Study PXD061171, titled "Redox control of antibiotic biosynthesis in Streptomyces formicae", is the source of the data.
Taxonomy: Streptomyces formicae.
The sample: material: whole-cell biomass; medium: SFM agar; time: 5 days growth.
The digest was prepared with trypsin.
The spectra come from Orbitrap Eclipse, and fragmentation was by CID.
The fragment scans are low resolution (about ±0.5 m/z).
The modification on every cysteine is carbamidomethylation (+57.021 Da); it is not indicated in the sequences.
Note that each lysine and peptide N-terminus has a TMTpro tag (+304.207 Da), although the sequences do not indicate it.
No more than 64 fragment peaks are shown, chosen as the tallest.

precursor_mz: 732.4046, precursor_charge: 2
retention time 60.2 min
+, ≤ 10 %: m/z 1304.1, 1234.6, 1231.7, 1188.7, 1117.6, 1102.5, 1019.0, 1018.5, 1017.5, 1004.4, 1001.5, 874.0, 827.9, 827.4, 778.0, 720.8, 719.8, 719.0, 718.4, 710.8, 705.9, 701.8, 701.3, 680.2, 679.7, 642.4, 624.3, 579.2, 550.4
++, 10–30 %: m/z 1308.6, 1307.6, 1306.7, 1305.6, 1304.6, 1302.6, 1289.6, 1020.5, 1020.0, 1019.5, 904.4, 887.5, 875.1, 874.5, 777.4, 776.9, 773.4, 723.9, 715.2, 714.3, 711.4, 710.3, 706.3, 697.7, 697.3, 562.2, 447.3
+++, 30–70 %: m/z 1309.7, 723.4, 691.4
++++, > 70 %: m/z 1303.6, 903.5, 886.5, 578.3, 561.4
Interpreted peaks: 550.4 a3, 561.4 y5, 562.2 y5 isotope, 578.3 b3, 579.2 b3 isotope, 691.4 b4, 723.4 precursor-H2O 2+, 773.4 y7, 886.5 y8, 887.5 y8 isotope, 903.5 b6, 904.4 b6 isotope, 1001.5 y9, 1004.4 b7, 1102.5 y10, 1117.6 b8, 1188.7 b9, 1289.6 b10
Peptide matches:
1. GTDLPDTLATR	very strong, 99%
Mods: only the fixed ones; Formula: C56[13C]7H107N15[15N]2O22; Mass error: -0.4 ppm; From protein: Uncharacterized protein (KY5_0716, A0A291Q2N8); Neutral mass: 1462.795 Da; Order not fixed by the main ion series: P5-D6